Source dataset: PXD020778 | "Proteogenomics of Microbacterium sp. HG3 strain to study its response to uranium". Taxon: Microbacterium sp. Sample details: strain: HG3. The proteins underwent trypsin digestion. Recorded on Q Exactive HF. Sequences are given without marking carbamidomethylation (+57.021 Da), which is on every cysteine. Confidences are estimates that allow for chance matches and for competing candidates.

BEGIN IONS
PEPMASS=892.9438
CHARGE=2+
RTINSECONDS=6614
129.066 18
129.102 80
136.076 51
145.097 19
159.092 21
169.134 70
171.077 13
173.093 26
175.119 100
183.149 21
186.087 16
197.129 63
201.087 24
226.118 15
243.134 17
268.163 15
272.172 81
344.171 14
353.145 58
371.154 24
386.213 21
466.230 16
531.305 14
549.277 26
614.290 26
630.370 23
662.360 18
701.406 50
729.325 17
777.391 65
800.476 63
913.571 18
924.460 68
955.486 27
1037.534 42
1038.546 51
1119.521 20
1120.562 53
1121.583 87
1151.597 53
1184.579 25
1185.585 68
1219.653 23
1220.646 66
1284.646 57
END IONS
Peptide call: EASTLVM[+15.9949]LFDIYNPR - low or EASTLVM[+15.9949]IFDIYNPR - low
Precursor neutral mass: 1783.873 Da
Labelled peaks (top candidate):
- 175.119: y1
- 272.172: y2
- 386.213: y3
- 549.277: y4
- 662.360: y5
- 777.391: y6
- 924.460: y7
- 1037.534: y8
- 1184.579: y9
- 201.087: b2
- 1219.653: y10-CH4SO
- 371.154: b4-H2O
- 173.093: a2
- 136.076: immonium Y
- 1038.546: y8 isotope